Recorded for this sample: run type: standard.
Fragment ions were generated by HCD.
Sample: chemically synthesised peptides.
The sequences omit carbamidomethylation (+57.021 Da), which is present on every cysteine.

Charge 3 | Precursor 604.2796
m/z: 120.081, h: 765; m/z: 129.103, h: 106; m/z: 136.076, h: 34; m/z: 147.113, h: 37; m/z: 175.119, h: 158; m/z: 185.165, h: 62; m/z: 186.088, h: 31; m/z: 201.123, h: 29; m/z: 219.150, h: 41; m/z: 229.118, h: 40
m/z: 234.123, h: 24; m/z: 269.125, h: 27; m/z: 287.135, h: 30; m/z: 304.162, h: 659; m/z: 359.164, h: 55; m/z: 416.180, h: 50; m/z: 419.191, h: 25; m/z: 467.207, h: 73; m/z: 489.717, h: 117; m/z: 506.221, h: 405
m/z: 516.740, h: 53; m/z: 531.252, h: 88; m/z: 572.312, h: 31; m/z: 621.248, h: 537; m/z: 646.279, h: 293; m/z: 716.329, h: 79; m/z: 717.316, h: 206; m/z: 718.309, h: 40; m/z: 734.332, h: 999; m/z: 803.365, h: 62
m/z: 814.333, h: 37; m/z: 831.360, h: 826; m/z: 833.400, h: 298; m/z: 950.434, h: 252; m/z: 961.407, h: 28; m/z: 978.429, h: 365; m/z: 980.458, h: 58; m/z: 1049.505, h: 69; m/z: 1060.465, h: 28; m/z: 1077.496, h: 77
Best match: DSRTADANFVIDSDER
Conf.: 0.99
Lower-ranked matches: none found
Calculated monoisotopic mass: 1809.8129 Da; Precursor error: +2.2 ppm; Share of listed intensity explained: 91%; Bonds covered: 12 of 15; Neutral mass: 1809.817 Da; Residues the ladder does not order: D1-R3, T4-A5
What each peak is: Imm-F (120.081), y1 (175.119), internal AN (186.088), internal ID-CO (201.123), internal ID (229.118), y2-NH3 (287.135), y2 (304.162), b3 (359.164), b8++ (416.180), y3 (419.191), b9++ (489.717), y4 (506.221), b5 (531.252), y5 (621.248), b6 (646.279), b7 (717.316), y6 (734.332), a8 (803.365), b8-NH3 (814.333), b8 (831.360), y7 (833.400), a9 (950.434), b9-NH3 (961.407), b9 (978.429), a10 (1049.505), b10-NH3 (1060.465), b10 (1077.496)